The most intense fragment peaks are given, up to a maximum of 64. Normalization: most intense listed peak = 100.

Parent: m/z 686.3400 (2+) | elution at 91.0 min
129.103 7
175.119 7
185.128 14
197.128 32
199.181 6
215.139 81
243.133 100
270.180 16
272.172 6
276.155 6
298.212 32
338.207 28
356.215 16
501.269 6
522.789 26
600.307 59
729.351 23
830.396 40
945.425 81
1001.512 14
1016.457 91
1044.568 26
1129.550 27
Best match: ELLADTEGAEAPR (99%)
PTMs: none; Formula: C57H94N16O23; Calculated monoisotopic mass: 1370.6678 Da; Matched intensity: 81%; Bonds covered: 8 of 12; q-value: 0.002; Protein match: Cytochrome c-type biogenesis protein (cycH, A0A140FWM3); Species: Pseudomonas putida
Fragment matches: 175.119 is y1+, 185.128 is int. LA, 215.139 is a2+, 243.133 is b2+, 272.172 is y2+, 298.212 is int. LLA, 338.207 is b3-H2O+, 356.215 is b3+, 600.307 is y6+, 729.351 is y7+, 830.396 is y8+, 945.425 is y9+, 1016.457 is y10+, 1129.550 is y11+

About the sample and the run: The specimen is from Pseudomonas putida KT2440. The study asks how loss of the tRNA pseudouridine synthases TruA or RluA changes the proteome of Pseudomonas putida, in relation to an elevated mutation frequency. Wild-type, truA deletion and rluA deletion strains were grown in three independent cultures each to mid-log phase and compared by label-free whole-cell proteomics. Recorded for this sample: strain: PaW85 (KT2440 isogenic); material: whole cells; genotype: truA deletion; medium: M9 glucose + casamino acids; time: mid-log phase. Digestion: trypsin. The instrument used was LTQ Orbitrap XL.